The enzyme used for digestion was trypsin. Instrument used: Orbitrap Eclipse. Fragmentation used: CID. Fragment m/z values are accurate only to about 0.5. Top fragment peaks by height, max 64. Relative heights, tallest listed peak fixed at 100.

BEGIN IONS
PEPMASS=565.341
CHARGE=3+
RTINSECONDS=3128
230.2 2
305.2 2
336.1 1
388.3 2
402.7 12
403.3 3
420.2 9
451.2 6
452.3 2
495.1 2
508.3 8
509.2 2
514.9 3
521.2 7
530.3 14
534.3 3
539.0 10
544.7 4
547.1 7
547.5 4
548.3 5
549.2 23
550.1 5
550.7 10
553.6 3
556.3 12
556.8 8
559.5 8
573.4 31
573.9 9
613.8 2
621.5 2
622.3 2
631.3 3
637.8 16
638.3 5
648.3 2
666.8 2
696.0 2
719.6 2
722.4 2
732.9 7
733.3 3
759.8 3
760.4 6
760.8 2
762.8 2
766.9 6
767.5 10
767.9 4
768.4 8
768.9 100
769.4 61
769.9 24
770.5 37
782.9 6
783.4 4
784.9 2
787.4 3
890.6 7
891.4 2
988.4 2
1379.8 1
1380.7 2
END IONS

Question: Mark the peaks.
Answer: 573.4: y8^2, 549.2: b2, 637.8: y9^2, 402.7: b4^2, 420.2: b1, 559.5: prec-H2O^3, 508.3: y2, 890.6: y6, 521.2: a2, 550.1: b2 13C, 787.4: b4-NH3, 514.9: y7-H2O^2, 509.2: y2 13C, 622.3: b9^2, 621.5: y3, 648.3: b3, 891.4: y6 13C

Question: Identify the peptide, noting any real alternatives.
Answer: (tmtpro)-DEVRPATLGK(tmtpro) 99%

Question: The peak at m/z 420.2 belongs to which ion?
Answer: It is b1 at m/z 420.2: the first residue (D), charge 1+.

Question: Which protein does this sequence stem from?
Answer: SSD domain-containing protein (KY5_6330c, A0A291QIG3), residues 515 to 524.

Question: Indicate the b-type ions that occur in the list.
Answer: b1, b2, b3, b4 and b9.